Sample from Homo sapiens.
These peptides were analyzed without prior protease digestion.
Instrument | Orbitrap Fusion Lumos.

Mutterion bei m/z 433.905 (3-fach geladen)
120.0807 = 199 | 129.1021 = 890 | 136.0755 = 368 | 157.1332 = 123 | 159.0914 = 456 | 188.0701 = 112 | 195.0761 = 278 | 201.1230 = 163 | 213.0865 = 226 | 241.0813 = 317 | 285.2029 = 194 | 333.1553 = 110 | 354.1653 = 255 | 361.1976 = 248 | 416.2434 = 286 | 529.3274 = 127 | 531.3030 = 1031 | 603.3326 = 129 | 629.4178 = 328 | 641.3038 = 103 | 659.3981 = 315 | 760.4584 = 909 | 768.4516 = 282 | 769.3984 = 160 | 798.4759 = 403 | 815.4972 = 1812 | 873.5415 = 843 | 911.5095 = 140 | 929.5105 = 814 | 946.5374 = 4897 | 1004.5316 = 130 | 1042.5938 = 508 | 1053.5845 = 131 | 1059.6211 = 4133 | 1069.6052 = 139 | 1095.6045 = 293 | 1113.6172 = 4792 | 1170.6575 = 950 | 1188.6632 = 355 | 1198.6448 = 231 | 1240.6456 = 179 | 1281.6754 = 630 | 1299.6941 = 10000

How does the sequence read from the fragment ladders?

From precursor m/z 433.905 and charge 3+, the neutral mass comes to 1298.693 Da.

y series read C-terminus first; origin at water plus a proton (19.018):
y2 361.1976: +342.1798 = possibly R + W
y4 531.3030: +170.1054 = possibly A + V, or G + L/I
y5 659.3981: +128.0951 = K
y6 815.4972: +156.0991 = R
y7 946.5374: +131.0402 = M
y8 1059.6211: +113.0837 = L/I
y9 1188.6632: +129.0421 = E
Delta mass, final y ion to intact peptide (MH+): 111.04 = an unresolved gap

b series, read from the N-terminus, beginning at a proton (1.007):
b2 241.0813: +240.0740 = possibly C + H
b3 354.1653: +113.0840 = L/I
b5 641.3038: +287.1385 = possibly M + R, or T + W
b6 769.3984: +128.0946 = K
b ion 1095.6045: +326.2061 = an unresolved gap
Remainder from the last b ion to MH+ minus water: 186.09 = W

Across the two ladders, b 1095.6045 to the complement of y 361.1976: 156.09 = R

That gives [111.04 Da]ELMRK[170.1054 Da]RW; these steps do not settle the rest. Leu and Ile weigh the same, so both are written L.

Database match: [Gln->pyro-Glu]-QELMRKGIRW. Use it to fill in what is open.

111.04: [Gln->pyro-Glu]-Q, 111.032 by calculation
170.1054: GI, 170.106 by calculation
Whole peptide: calculated 1298.692 Da, measured 1298.693.

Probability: 99%
Identified fragments: 361.1976: y_2+, 531.3030: y_4+, 659.3981: y_5+, 815.4972: y_6+, 946.5374: y_7+, 1059.6211: y_8+, 1188.6632: y_9+, 241.0813: b_2+, 354.1653: b_3+, 641.3038: b_5+, 769.3984: b_6+, 1095.6045: b_9+, 798.4759: y_6-NH3+, 929.5105: y_7-NH3+, 1042.5938: y_8-NH3+, 1170.6575: y_9-H2O+, 213.0865: a_2+, 1299.6941: precursor+, 285.2029: int RK, 416.2434: int MRK, 529.3274: int LMRK, 159.0914: W immonium